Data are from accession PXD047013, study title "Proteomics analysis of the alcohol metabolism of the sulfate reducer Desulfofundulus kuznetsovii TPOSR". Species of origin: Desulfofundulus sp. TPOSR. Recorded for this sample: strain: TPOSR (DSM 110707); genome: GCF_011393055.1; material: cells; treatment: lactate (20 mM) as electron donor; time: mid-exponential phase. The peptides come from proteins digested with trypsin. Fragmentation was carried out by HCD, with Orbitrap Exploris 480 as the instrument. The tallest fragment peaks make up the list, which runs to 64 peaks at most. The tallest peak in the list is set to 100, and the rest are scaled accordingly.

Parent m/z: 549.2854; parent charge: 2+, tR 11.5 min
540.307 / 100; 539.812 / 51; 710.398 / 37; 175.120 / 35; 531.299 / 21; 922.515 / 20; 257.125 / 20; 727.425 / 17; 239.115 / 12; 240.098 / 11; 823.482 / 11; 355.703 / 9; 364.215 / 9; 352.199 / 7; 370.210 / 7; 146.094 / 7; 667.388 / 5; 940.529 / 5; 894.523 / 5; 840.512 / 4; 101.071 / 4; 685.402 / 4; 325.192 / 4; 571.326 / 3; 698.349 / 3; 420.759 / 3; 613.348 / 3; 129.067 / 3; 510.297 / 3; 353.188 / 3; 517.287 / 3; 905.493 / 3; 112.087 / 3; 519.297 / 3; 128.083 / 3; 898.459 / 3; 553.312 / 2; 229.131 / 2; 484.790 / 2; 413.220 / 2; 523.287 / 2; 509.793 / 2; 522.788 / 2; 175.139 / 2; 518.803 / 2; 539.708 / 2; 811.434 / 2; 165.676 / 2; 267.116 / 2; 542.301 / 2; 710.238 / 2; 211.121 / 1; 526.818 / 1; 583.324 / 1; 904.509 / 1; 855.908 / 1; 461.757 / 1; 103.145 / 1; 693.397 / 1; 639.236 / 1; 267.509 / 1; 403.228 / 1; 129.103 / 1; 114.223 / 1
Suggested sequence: QASLDAVHEK
Match confidence: probable, 90%
Other candidates: -
Chemical formula: C46H76N14O17; Calculated monoisotopic mass: 1096.5513 Da; Precursor mass error: +4.5 ppm; Cleavages seen: 5 of 9; Precursor neutral mass: 1096.556 Da
Fragment ions: 101.071 [a1] | 698.349 [y6] | 898.459 [y8] | 413.220 [y3] | 811.434 [y7] | 583.324 [y5] | 129.103 [y1-H2O]
Probable second peptide in the scan: QQIPARVER (2+, m/z 548.82): 175.120 [y1] | 257.125 [b2] | 370.210 [b3] | 403.228 [y3] | 727.425 [y6] | 840.512 [y7] | 922.515 [b8]